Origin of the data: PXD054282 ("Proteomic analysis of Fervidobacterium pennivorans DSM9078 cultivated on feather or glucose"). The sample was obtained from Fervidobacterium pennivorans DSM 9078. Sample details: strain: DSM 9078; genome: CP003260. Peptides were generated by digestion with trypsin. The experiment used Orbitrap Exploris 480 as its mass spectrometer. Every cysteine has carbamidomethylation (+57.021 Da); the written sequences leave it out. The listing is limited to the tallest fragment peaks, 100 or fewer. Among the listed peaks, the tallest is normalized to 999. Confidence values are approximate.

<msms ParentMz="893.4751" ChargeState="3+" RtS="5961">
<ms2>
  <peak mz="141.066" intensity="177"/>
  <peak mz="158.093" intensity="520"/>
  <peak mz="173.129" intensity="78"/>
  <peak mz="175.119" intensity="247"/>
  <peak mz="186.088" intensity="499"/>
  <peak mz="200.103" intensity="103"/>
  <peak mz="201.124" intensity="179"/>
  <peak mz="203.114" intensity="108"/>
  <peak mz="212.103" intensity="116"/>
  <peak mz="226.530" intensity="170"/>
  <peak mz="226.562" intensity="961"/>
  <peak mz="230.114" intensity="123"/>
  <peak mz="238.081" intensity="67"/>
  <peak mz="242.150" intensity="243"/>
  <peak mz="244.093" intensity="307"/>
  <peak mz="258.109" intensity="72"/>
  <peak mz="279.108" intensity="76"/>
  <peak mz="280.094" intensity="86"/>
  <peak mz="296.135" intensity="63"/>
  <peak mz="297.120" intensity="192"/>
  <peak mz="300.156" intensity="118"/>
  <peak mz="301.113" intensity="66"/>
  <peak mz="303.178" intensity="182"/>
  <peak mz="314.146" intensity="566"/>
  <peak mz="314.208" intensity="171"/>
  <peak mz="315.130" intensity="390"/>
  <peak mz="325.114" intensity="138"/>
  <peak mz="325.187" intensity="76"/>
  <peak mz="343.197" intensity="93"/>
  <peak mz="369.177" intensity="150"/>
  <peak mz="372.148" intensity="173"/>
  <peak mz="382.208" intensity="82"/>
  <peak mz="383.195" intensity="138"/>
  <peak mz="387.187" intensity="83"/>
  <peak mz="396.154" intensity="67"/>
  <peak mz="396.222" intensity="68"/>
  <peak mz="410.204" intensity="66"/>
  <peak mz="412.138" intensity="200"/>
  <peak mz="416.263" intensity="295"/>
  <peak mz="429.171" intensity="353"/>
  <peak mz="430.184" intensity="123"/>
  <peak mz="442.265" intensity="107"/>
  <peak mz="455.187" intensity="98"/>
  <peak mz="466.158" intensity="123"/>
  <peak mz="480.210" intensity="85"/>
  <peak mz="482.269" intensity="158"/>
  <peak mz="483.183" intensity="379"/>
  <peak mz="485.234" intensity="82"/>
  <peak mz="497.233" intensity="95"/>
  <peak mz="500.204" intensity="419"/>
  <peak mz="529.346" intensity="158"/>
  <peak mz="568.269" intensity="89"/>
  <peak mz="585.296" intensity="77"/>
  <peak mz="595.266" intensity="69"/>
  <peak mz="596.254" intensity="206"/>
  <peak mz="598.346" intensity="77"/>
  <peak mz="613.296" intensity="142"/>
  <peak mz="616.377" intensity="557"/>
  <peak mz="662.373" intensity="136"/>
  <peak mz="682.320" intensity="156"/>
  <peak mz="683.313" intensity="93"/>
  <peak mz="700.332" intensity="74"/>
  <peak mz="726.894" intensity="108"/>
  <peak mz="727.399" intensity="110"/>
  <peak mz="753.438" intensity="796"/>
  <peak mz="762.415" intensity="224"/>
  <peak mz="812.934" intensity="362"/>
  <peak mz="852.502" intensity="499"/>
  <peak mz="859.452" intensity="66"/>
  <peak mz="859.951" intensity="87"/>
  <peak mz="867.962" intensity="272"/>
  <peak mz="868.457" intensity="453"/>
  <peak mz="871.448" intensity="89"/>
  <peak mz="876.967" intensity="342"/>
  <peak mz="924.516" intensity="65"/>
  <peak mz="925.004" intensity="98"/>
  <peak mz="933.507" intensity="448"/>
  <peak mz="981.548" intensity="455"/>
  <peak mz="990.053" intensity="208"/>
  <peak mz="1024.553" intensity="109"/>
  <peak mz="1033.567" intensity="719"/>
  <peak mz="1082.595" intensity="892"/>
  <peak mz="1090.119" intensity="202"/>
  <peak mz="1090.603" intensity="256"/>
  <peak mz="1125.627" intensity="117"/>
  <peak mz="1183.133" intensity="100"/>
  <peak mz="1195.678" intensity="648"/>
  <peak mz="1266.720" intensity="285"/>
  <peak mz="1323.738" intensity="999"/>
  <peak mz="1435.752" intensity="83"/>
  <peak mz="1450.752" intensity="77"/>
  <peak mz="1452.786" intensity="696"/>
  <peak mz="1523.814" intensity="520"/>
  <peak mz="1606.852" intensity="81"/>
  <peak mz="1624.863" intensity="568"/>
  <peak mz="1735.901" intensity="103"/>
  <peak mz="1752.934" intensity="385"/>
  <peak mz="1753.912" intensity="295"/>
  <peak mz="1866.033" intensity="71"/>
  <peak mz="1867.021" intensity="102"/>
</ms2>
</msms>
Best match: NAQDAISLIQTAEGALTEVHSILQR (0.99)
Modified residues: none | Precursor error: -0.0 ppm | Bonds covered: 23 of 24 | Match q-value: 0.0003 | Protein: Flagellin (Ferpe_1849, H9UEF6)
Annotation:
a2: 158.093
IS-CO internal: 173.129
y1: 175.119
b2: 186.088
AQ internal: 200.103
IS internal: 201.124
QT-H2O internal: 212.103
QT internal: 230.114
IQ internal: 242.150
QD internal: 244.093
AEG internal: 258.109
b3-H2O: 296.135
b3-NH3: 297.120
DAI internal: 300.156
y2: 303.178
b3: 314.146
ISL internal: 314.208
AQD internal: 315.130
IQT-H2O internal: 325.187
IQT internal: 343.197
DAIS internal: 387.187
y3: 416.263
b4: 429.171
SLIQ internal: 442.265
y8-H2O^2: 482.269
b5-NH3: 483.183
b5: 500.204
y4: 529.346
a6: 585.296
y10^2: 598.346
b6: 613.296
y5: 616.377
y12^2: 662.373
b7-H2O: 682.320
b7: 700.332
y13^2: 726.894
y13^2 M+1: 727.399
y6: 753.438
y14^2: 762.415
y15^2: 812.934
y7: 852.502
y16-H2O^2: 867.962
y16-NH3^2: 868.457
y16^2: 876.967
y17-NH3^2: 925.004
y17^2: 933.507
y8: 981.548
y18^2: 990.053
y19-H2O^2: 1024.553
y19^2: 1033.567
y9: 1082.595
y20^2: 1090.119
y21^2: 1125.627
y22^2: 1183.133
y10: 1195.678
y11: 1266.720
y12: 1323.738
y13-NH3: 1435.752
y13: 1452.786
y14: 1523.814
y15-H2O: 1606.852
y15: 1624.863
y16-NH3: 1735.901
y16: 1752.934